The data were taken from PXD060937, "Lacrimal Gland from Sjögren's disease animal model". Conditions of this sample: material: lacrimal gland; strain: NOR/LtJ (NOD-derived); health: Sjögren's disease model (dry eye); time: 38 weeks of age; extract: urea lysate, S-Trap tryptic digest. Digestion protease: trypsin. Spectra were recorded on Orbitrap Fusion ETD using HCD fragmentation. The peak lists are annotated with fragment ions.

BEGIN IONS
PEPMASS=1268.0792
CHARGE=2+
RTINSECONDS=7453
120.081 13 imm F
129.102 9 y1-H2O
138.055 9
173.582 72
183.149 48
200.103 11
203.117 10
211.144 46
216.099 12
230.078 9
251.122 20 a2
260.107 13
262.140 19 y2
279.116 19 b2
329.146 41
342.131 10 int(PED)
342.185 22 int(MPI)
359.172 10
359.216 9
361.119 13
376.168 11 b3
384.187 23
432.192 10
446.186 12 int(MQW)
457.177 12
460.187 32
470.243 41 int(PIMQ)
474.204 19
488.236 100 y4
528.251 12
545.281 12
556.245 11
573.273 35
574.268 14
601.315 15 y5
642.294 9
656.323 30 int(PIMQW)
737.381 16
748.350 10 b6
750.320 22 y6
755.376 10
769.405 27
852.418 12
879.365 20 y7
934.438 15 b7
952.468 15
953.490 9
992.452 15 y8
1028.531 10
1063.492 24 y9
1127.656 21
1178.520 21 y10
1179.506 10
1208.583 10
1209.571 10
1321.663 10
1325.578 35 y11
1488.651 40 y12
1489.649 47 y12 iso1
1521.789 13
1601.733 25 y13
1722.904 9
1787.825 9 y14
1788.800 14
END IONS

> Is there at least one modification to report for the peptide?
Yes, this peptide carries methylthio (MMTS) blocking on C15.

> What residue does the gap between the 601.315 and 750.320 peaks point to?
The match is cysteine (C) with methylthio (MMTS) blocking: gap 149.005, residue mass 148.997.

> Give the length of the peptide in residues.
20 residues long.

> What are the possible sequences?
FMPIMQWLYFDALEC[Methylthio]LPEDK 99%

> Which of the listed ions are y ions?
y2, y4, y5, y6, y7, y8, y9, y10, y11, y12, y13 and y14.

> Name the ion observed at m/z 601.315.
For m/z 601.315, the assignment is y5: the last 5 residues (LPEDK), charge 1+.

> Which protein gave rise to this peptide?
Ubiquitin-like modifier-activating enzyme 1 (Uba1, Q02053), residues 417 to 436.